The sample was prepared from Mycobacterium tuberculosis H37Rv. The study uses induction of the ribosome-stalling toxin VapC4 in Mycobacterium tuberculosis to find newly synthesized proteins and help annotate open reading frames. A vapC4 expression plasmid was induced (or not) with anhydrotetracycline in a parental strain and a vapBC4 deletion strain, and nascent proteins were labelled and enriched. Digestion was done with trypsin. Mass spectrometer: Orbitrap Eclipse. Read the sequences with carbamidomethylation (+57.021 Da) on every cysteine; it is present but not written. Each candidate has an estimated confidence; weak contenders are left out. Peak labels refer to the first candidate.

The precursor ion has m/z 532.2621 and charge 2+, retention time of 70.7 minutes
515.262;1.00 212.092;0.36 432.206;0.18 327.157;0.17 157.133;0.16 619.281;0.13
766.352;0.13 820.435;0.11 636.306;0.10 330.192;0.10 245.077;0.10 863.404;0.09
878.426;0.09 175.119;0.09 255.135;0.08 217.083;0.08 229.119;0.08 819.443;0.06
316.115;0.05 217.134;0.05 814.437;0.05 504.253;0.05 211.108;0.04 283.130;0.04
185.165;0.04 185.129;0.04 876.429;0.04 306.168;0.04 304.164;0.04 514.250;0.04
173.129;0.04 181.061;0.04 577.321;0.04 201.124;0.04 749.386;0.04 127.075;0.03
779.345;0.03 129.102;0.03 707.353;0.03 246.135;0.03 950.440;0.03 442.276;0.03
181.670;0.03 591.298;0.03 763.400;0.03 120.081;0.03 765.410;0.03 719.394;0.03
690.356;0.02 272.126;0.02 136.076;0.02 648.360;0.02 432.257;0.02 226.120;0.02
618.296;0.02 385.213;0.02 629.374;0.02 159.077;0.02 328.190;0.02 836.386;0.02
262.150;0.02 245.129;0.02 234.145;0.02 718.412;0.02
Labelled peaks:
432.206	y7++
619.281	y5
766.352	y6
863.404	y7
175.119	y1
504.253	y4
173.129	a2
201.124	b2
950.440	y8
120.081	Imm-F
262.150	y2
Possible sequences:
1. ISPFDNQSR	0.99
Modified residues: none | Molecular formula: C45H70N14O16 | Monoisotopic mass: 1062.5094 Da | Cleavages seen: 7 of 8 | From protein: Peptide chain release factor 2 (prfB, P9WHG1) | Location: 205-213 | Organism: Mycobacterium tuberculosis | Observed mass: 1062.510 Da | Order taken from the database: N6-Q7